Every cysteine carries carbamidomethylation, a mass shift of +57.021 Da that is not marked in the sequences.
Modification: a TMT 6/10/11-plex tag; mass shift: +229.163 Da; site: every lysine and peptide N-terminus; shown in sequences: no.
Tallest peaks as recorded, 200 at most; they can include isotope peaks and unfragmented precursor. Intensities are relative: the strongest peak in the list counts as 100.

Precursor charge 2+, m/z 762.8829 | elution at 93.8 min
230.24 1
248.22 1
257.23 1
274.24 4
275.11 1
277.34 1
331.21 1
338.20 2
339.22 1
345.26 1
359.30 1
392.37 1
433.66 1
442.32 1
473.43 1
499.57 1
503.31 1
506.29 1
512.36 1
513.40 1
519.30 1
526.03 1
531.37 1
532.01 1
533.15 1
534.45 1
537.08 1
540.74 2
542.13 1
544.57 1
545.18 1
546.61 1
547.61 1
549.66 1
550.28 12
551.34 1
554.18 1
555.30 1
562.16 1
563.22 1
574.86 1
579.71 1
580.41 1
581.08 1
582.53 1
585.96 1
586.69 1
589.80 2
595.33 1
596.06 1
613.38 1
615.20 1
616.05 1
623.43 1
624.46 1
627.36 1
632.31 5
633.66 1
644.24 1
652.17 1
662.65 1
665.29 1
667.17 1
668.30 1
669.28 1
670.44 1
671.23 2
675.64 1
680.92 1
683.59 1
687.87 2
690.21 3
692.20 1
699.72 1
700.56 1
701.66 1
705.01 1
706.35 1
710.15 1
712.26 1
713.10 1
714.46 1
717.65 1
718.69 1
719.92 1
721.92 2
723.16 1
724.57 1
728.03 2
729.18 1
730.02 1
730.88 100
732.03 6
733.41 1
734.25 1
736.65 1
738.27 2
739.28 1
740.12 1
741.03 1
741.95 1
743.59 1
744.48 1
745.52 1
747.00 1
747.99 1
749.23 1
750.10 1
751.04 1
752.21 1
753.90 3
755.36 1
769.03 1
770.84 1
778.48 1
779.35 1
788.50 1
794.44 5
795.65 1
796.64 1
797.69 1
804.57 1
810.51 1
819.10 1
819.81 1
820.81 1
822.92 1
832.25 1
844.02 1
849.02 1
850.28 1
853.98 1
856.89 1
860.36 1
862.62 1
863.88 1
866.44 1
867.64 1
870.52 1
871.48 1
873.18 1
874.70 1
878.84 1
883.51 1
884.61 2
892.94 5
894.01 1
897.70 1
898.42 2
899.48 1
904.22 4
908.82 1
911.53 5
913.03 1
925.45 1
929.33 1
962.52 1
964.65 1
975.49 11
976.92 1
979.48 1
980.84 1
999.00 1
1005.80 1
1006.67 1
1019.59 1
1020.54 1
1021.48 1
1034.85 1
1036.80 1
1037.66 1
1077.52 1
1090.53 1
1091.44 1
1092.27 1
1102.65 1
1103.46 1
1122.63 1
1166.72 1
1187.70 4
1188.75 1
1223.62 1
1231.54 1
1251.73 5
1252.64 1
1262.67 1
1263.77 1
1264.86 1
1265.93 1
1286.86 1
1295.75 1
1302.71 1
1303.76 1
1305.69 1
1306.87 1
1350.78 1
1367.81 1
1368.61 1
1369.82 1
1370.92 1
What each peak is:
m/z 274.24: y2 +VR
m/z 550.28: y4 +FE
m/z 975.49: b7
m/z 1251.73: b9 +FE
m/z 632.31: a4
m/z 753.90: p-H2O^2
m/z 551.34: y4 isotope
m/z 1252.64: b9 isotope
Possible peptides:
- EM(ox)GPSIDFEVR 90%
PTMs: oxidation on M2; Elemental formula: C63[13C]4H106N15[15N]O22S; Error: +1.3 ppm; Explained intensity: 15%; Bond coverage: 2 of 10; Species: Paratrimastix pyriformis; Precursor neutral mass: 1523.751 Da; Order taken from the database: E1-D7, F8-E9, V10-R11

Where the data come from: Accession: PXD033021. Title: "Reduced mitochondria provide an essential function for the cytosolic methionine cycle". The origin of the sample is Paratrimastix pyriformis. Conditions of this sample: material: cells; tmt channels: differential centrifugation subcellular fractions (LOPIT). The digestion used trypsin. The instrument was Orbitrap Fusion, and the fragmentation method was CID. Low-resolution MS/MS; allow 0.5 m/z on fragment masses.